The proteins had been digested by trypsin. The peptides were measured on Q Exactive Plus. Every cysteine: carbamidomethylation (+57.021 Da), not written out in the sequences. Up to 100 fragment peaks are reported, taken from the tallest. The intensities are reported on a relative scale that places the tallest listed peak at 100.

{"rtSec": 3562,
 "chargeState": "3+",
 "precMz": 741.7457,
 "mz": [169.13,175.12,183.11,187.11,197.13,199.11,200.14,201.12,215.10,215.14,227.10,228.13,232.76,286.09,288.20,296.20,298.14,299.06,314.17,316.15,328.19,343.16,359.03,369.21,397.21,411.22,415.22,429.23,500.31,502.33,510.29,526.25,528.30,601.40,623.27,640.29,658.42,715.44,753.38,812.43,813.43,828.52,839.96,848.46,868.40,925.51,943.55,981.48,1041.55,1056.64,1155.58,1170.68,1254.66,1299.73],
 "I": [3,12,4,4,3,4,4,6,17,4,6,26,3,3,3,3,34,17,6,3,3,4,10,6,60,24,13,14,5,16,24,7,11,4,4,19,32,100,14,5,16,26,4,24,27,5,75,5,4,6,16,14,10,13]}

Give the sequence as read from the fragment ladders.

The 3+ precursor ion, m/z 741.7457, has neutral mass 2222.215 Da.

y ions in order from the C-terminus, measured from water plus a proton (19.018):
y1 175.12: +156.10 = R
y2 288.20: +113.08 = L/I
y4 502.33: +214.13 = perhaps L/I + T (order unknown)
y5 601.40: +99.07 = V
y6 658.42: +57.02 = G
y7 715.44: +57.02 = G
y8 828.52: +113.08 = L/I
y9 943.55: +115.03 = D
y10 1056.64: +113.09 = L/I
y11 1170.68: +114.04 = N
y12 1299.73: +129.05 = E
The last y ion falls 923.49 short of MH+, which corresponds to a gap, not read here

b ladder from the N-terminus, baseline proton = 1.007:
b2 215.10: +214.09 = perhaps D + V (order unknown)
b3 314.17: +99.07 = V
b4 415.22: +101.05 = T
b5 528.30: +113.08 = L/I

Between the cleavages of b 528.30 and y 1299.73, by the precursor mass: 396.20 = a gap, not read here

What the steps support is [gap 214.09]VTL[gap 396.20]ENLDLGGV[gap 214.13]LR; they leave the rest open. L is written for L/I.

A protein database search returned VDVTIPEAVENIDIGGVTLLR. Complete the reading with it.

VD accounts for the 214.09 gap (calc. 214.095).
PEAV accounts for the 396.20 gap (calc. 396.201).
TL accounts for the 214.13 gap (calc. 214.132).
Calculated mass 2222.216 Da; observed 2222.215 Da.

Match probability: 99%
Assigned peaks: 175.12 = y1, 183.11 = internal VT-H2O, 187.11 = a2, 197.13 = internal TI-H2O, 199.11 = internal PE-CO, 200.14 = internal NI-CO, 201.12 = internal VT, 215.10 = b2, 215.14 = internal TI, 227.10 = internal PE, 228.13 = internal NI, 288.20 = y2, 298.14 = internal PEA, 314.17 = b3, 316.15 = internal DVT, 343.16 = internal VEN, 397.21 = b4-H2O, 411.22 = internal IPEA, 415.22 = b4, 429.23 = internal DVTI, 500.31 = a5, 502.33 = y4, 510.29 = b5-H2O, 526.25 = internal PEAVE, 528.30 = b5, 601.40 = y5, 640.29 = internal PEAVEN, 658.42 = y6, 715.44 = y7, 828.52 = y8, 839.96 = y16-NH3^2, 848.46 = y16^2, 943.55 = y9, 1056.64 = y10, 1170.68 = y11, 1299.73 = y12